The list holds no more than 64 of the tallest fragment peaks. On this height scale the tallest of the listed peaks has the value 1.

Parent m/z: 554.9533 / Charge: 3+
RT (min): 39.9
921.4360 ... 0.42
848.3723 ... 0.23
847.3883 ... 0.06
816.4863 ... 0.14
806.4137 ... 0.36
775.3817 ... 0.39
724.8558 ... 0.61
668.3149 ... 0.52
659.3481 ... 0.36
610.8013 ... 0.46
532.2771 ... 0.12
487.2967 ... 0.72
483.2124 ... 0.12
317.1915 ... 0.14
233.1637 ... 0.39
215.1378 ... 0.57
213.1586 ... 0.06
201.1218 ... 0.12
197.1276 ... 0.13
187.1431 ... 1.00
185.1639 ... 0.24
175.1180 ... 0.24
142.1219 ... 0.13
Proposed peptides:
1) ITLDGNKDFGN[Deamidated]GIAAR | high
Modifications: deamidation on N11
Elemental formula: C71H115N21O25
Monoisotopic mass: 1661.8373 Da
Share of listed intensity explained: 79%
Bond coverage: 10 of 15
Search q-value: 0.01
Order not shown by the fragments: G5-K7, G10-N11, G12-I13
Peaks accounted for: 187.14 -> a(2); 487.30 -> y(5); 724.86 -> y(14)^2; 215.14 -> b(2); 668.31 -> y(13)^2; 610.80 -> y(12)^2; 921.44 -> y(9); 775.38 -> y(15)^2; 659.35 -> y(7); 806.41 -> y(8); 175.12 -> y(1); 317.19 -> y(3); 197.13 -> b(2)-18

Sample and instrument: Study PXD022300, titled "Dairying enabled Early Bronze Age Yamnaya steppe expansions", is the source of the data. The sample: organism: Homo sapiens; material: dental calculus (ancient). Protease for the digest: trypsin. Acquisition instrument: Q Exactive HF.